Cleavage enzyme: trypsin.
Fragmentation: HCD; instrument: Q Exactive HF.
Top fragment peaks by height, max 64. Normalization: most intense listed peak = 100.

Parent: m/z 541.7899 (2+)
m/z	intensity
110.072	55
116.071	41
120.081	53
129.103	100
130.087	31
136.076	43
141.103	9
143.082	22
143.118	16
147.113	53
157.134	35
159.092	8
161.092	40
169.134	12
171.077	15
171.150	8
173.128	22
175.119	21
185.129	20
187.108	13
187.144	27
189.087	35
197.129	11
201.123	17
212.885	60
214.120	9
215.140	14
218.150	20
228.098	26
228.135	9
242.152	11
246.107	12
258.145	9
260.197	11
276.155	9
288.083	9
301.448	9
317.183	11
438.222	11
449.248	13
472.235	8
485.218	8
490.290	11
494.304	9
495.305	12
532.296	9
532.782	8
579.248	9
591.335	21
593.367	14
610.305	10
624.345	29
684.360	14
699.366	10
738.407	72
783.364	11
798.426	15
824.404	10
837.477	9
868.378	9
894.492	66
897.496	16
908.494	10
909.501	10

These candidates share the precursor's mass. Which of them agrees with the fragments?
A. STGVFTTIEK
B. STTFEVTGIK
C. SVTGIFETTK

A fits best. Ion types: b and y; matched: 9 for A, 4 for B and 3 for C.

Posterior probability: 99%
Annotation: imm F 120.081; y1-H2O 129.103; y1-NH3 130.087; y1 147.113; a2 161.092; b2-H2O 171.077; b2 189.087; b3-H2O 228.098; b3 246.107; y2-H2O 258.145; y2 276.155; y4 490.290; p-H2O²⁺ 532.782; y5 591.335; y6 738.407; y7 837.477; y8 894.492